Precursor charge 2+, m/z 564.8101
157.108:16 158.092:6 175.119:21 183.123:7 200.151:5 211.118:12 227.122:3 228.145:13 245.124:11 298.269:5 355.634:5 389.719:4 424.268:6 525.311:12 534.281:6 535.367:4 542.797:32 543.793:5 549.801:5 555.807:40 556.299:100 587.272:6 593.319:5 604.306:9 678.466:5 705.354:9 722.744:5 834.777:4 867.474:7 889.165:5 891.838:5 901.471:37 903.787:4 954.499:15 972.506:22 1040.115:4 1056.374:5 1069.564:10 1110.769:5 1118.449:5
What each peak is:
* 175.12 = y(1) +R
* 604.31 = y(6)
* 705.35 = y(7) +T
* 901.47 = y(9) +PV
* 972.51 = y(10) +A
* 228.15 = b(2) +RA
* 424.27 = b(4) +PV
* 525.31 = b(5) +T
* 867.47 = b(9)
* 954.50 = b(10) +S
* 157.11 = y(1)-H2O
* 158.09 = y(1)-NH3
* 245.12 = y(2)-NH3
* 587.27 = y(6)-NH3
* 211.12 = b(2)-NH3
* 389.72 = b(8)-H2O 2+
* 200.15 = a(2)
* 555.81 = precursor-H2O 2+
* 556.30 = precursor-NH3 2+
Candidate: RAPVTPSSASR, 0.99
Chemical formula: C46H81N17O16; Order not shown by the fragments: P3-V4, P6-A9

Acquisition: Experimental condition: run type: standard. Fragmentation by HCD. Source: synthetic peptides.